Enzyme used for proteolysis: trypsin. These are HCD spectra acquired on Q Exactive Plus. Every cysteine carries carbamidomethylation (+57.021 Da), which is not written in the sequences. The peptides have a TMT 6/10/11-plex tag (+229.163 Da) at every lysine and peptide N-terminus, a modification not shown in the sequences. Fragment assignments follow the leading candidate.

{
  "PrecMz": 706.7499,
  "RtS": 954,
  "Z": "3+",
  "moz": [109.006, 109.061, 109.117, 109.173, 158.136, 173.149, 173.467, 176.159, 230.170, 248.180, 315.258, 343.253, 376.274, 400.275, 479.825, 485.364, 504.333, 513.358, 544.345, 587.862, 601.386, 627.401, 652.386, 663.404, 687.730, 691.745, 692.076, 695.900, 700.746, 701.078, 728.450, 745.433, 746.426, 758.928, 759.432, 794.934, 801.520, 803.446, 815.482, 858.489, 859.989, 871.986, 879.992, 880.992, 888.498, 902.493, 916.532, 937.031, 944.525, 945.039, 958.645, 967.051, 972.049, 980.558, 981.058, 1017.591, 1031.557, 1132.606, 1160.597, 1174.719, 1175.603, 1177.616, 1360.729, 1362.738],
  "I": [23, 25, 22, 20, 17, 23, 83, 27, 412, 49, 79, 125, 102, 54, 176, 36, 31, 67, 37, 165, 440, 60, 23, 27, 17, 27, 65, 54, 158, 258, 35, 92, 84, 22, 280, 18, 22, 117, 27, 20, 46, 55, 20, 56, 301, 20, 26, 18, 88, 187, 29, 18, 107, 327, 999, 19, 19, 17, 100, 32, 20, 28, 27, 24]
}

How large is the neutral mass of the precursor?
Subtract 1.00728 from the m/z and multiply the result by 3: 2117.228 Da.

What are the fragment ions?
y3 601.386
cleaved tag 230.170
y12²⁺ 888.498
b10²⁺ 759.432
p-NH3³⁺ 701.078
y4²⁺ 479.825
y6²⁺ 587.862
p-H2O³⁺ 700.746
b1 343.253
y10²⁺ 803.446
y1 376.274
b9 1160.597
b7 944.525
y9²⁺ 746.426
a1 315.258
b3 513.358
b4 627.401
b12²⁺ 871.986
b2 400.275
y8²⁺ 695.900
y11²⁺ 859.989
y5²⁺ 544.345
a3 485.364
b5 728.450
y6 1174.719
y2 504.333
y4 958.645
b6 815.482
a7 916.532
y7²⁺ 652.386
y12-NH3²⁺ 879.992
b8 1031.557
y10-NH3²⁺ 794.934
a9 1132.606

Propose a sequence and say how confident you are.
1. LGLNTSESEKPQK	0.99